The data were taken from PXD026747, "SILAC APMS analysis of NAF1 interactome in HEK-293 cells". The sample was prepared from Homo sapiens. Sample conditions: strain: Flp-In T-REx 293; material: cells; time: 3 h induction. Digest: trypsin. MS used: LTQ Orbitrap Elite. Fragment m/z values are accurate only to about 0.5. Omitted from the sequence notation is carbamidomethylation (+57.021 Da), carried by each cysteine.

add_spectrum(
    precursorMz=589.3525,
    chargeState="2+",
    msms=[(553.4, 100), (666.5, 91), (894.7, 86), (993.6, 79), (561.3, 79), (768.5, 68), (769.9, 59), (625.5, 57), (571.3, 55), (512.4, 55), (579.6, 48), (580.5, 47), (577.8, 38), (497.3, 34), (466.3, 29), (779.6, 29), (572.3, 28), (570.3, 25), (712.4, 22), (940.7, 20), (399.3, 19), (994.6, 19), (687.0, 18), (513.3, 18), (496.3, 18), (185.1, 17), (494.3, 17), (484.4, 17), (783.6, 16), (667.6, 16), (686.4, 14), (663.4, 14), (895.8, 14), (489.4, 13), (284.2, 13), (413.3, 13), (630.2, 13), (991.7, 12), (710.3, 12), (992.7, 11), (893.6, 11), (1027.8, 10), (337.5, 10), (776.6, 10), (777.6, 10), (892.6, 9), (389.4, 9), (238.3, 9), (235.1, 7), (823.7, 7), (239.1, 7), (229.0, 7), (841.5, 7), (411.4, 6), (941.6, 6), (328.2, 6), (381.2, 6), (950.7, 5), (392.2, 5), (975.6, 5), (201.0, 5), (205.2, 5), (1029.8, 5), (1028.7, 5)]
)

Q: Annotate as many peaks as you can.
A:
b2	185.1
y2	238.3
b3	284.2
b4-H2O	381.2
b4	399.3
y4	466.3
a5	484.4
b5-H2O	494.3
y9 2+	497.3
b5	512.4
b5 M+1	513.3
y5	553.4
b6	625.5
y6	666.5
y6 M+1	667.6
b7	712.4
y7	779.6
b8	841.5
y8	894.7
y8 M+1	895.8
b9	940.7
b9 M+1	941.6
y9-H2O	975.6
y9	993.6
y9 M+1	994.6

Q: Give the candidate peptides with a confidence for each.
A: {"ALVDILSEVSK(+4)": "99%"}